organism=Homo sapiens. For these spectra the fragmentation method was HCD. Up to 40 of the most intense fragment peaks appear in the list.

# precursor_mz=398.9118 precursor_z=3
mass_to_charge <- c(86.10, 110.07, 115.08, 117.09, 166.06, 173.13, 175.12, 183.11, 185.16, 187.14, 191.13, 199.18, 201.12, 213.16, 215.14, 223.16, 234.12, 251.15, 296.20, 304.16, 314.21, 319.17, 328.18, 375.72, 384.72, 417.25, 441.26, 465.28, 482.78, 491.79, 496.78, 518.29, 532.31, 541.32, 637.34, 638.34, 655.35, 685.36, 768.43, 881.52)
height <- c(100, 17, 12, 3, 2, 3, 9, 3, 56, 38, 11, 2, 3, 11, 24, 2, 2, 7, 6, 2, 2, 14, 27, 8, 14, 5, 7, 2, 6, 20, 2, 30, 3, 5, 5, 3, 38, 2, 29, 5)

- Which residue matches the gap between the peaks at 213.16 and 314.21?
  The difference is 101.05, which corresponds to threonine (T), residue mass 101.05.

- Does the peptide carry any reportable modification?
  No modifications to list.

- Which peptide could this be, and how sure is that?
  1) LVTLLHTLER (0.99)

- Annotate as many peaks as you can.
  imm. L/I: 86.10
a2: 185.16
TL-28 internal: 187.14
y5: 655.35
y4: 518.29
y6: 768.43
y5^2: 328.18
TL internal: 215.14
y8^2: 491.79
imm. H: 110.07
y6^2: 384.72
y5-18^2: 319.17
b2: 213.16
y1: 175.12
y6-18^2: 375.72
y7^2: 441.26
LH internal: 251.15
y8-18^2: 482.78
b3-18: 296.20
y9^2: 541.32
y3: 417.25
y7: 881.52
y5-18: 637.34
VT-28 internal: 173.13
VT internal: 201.12
VT-18 internal: 183.11
y9-18^2: 532.31
y2: 304.16
b3: 314.21
LH-28 internal: 223.16
TLLH internal: 465.28

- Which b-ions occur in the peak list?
  b2 and b3.

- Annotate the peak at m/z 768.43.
  At m/z 768.43 the ion is y6, which denotes the last 6 residues (LHTLER), charge 1+.